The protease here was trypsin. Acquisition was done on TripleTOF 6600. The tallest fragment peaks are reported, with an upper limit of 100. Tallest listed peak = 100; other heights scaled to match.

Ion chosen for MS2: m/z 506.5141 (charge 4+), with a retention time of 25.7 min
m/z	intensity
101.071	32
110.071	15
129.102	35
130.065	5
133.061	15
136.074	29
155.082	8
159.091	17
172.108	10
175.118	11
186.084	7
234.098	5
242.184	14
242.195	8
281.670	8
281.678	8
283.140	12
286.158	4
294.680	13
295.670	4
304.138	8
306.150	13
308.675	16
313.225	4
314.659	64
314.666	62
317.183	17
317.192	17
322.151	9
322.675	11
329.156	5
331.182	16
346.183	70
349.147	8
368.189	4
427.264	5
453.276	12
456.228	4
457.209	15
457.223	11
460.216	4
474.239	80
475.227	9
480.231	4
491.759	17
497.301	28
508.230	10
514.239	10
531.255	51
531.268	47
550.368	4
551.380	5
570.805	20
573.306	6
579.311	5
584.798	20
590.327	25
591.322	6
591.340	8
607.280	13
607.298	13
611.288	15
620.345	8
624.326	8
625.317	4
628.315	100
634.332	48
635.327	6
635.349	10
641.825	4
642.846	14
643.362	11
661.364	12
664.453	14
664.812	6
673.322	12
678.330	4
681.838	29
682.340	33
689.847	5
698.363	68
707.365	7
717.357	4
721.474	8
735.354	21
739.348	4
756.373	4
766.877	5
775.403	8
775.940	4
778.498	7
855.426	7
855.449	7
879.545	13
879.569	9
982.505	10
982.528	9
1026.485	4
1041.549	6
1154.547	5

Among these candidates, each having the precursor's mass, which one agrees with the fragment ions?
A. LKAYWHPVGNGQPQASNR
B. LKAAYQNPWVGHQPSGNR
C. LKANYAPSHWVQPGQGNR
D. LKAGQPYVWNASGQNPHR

Option C, LKANYAPSHWVQPGQGNR.

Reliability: 99%
Fragment ions:
628.315 → y6
474.239 → y4
346.183 → y3
698.363 → b12(2+)
314.659 → y6(2+)
634.332 → b11(2+)
531.268 → y5
682.340 → y12(2+) M+1
101.071 → Q immonium
136.074 → Y immonium
681.838 → y12(2+)
590.327 → b5
735.354 → int. PSHWVQ
584.798 → b10(2+)
159.091 → W immonium
491.759 → b9(2+)
331.182 → b6(2+)
611.288 → y6-NH3
457.209 → y4-NH3
110.071 → H immonium
242.184 → b2
306.150 → y6-NH3(2+)
607.298 → int. PSHWV
283.140 → int. QPG
661.364 → b6
673.322 → y12-NH3(2+)
175.118 → y1
322.675 → b6-NH3(2+)
643.362 → b6-H2O
982.505 → b9
508.230 → int. PSHW
514.239 → y5-NH3
322.151 → int. PSH
349.147 → int. ANY
775.403 → b14(2+)
155.082 → int. PG
304.138 → int. PSH-H2O
591.340 → b5 M+1
186.084 → int. AN
855.449 → y8
573.306 → b5-NH3
591.322 → b5 M+1
1041.549 → y9
689.847 → b12-NH3(2+)
766.877 → b14-NH3(2+)
427.264 → b4
329.156 → y3-NH3
286.158 → int. WV
756.373 → y7
295.670 → b5(2+)
313.225 → b3
625.317 → b11-H2O(2+)
717.357 → y13(2+)
456.228 → y4-H2O
739.348 → y7-NH3